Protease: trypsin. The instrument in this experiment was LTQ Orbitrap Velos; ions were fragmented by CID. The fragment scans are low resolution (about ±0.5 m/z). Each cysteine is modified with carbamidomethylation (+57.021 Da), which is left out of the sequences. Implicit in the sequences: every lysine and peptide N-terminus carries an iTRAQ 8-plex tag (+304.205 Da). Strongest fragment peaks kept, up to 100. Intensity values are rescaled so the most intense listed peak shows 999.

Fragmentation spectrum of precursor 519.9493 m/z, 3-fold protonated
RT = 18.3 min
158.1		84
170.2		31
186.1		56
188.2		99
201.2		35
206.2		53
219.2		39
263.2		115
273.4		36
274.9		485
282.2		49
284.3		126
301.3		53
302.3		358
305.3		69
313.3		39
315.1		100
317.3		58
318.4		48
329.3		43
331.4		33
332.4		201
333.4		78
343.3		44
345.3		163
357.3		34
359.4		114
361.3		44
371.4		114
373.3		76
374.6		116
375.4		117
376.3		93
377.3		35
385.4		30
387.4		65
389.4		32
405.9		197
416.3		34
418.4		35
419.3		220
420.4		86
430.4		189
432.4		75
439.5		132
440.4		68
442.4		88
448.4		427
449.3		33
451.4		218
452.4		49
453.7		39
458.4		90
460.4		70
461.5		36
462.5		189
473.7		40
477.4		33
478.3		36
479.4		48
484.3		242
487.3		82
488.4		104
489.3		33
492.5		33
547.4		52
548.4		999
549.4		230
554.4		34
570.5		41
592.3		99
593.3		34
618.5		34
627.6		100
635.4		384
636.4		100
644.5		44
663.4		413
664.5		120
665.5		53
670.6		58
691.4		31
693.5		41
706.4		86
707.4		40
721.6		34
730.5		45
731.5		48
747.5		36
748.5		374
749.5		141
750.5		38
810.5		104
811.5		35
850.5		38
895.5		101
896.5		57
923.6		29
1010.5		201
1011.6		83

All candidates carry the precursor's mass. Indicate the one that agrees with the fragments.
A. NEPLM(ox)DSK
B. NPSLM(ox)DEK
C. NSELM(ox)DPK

C, namely NSELM(ox)DPK. The matched b and y ions number 5 for A, 4 for B and 15 for C.

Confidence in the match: 0.99
Fragment matches: 548.4 -> y2; 274.9 -> y2 2+; 448.4 -> b5 2+; 663.4 -> y3; 635.4 -> b3; 748.5 -> b4; 549.4 -> y2 isotope; 419.3 -> b1; 451.4 -> y1; 1010.5 -> b6; 332.4 -> y3 2+; 405.9 -> y4 2+; 462.5 -> y5 2+; 749.5 -> b4 isotope; 664.5 -> y3 isotope; 374.6 -> b4 2+; 810.5 -> y4; 488.4 -> b2-H2O; 895.5 -> b5; 636.4 -> b3 isotope; 420.4 -> b1 isotope; 1011.6 -> b6 isotope; 896.5 -> b5 isotope; 452.4 -> y1 isotope; 730.5 -> b4-H2O; 570.5 -> y7 2+; 478.3 -> a2; 811.5 -> y4 isotope; 923.6 -> y5